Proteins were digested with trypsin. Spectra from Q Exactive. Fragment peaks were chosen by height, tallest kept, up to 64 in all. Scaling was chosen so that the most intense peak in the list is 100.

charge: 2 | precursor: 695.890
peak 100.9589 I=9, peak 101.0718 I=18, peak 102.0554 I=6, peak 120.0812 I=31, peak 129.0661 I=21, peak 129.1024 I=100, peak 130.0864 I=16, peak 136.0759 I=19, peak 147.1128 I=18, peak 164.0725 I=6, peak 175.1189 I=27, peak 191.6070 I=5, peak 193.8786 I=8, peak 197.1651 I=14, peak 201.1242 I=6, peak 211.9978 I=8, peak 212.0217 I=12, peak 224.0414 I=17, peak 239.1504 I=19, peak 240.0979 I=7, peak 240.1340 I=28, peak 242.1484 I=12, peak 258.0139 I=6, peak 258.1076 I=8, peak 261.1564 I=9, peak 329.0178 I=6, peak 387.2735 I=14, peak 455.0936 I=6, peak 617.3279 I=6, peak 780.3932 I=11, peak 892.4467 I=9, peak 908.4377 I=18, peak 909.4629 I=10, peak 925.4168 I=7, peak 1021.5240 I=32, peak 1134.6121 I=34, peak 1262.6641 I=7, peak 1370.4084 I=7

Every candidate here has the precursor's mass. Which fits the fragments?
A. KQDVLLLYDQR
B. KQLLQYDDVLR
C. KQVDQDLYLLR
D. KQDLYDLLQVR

B, sequence KQLLQYDDVLR. b and y ion matches: 3 for A, 8 for B, 3 for C and 3 for D.

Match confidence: 0.99
Fragment ions: {"101.07": "immonium Q", "136.08": "immonium Y", "175.12": "y1", "239.15": "b2-H2O", "240.13": "b2-NH3", "387.27": "y3", "617.33": "y5", "780.39": "y6", "908.44": "y7", "1021.52": "y8", "1134.61": "y9", "1262.66": "y10"}